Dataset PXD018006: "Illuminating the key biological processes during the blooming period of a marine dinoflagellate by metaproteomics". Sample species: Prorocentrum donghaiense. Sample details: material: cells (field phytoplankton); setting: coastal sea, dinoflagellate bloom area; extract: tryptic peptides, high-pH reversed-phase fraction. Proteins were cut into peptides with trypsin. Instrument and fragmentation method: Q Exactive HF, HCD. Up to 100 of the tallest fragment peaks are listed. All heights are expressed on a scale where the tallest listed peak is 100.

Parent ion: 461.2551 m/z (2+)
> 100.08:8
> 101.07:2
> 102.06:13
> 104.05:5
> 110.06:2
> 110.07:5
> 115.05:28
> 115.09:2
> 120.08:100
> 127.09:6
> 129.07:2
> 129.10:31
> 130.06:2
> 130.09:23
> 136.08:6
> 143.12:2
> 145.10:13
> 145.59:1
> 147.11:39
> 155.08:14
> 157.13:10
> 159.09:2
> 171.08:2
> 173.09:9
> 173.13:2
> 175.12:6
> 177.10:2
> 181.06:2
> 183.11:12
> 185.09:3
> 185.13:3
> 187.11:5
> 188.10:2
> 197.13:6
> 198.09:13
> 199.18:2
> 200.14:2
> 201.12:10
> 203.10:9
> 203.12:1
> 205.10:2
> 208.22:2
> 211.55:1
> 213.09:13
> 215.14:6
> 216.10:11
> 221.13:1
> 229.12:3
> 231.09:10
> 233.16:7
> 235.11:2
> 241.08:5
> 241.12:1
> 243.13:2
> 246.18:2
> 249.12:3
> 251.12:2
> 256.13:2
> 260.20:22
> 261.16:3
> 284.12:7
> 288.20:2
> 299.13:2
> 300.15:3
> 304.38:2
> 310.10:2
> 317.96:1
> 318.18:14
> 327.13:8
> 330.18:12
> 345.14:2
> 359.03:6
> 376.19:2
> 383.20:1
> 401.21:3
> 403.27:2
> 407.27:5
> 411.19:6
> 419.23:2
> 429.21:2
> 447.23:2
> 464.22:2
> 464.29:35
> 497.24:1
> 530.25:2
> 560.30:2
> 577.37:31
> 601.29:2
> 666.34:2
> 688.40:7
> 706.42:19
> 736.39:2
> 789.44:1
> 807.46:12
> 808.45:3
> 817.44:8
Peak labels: 147.11 y1, 260.20 y2, 407.27 y3, 464.29 y4, 577.37 y5, 706.42 y6, 807.46 y7, 115.05 b1, 216.10 b2, 345.14 b3, 129.10 y1-H2O, 130.09 y1-NH3, 688.40 y6-H2O, 198.09 b2-H2O, 327.13 b3-H2O, 497.24 b5-H2O, 188.10 a2, 177.10 int. GF-CO, 205.10 int. GF, 215.14 int. EI-CO, 233.16 int. FI-CO, 243.13 int. EI, 261.16 int. FI, 300.15 int. EIG, 318.18 int. IGF, 447.23 int. EIGF, 102.06 immonium E, 120.08 immonium F
Proposed sequence: (carb)-ATEIGFIK, 85% or something unlisted, 15%
Modified residues: carbamylation on the N-terminus; Chemical formula: C42H68N10O13; Theoretical neutral mass: 920.4967 Da; Precursor mass error: -1.2 ppm; Intensity explained: 61%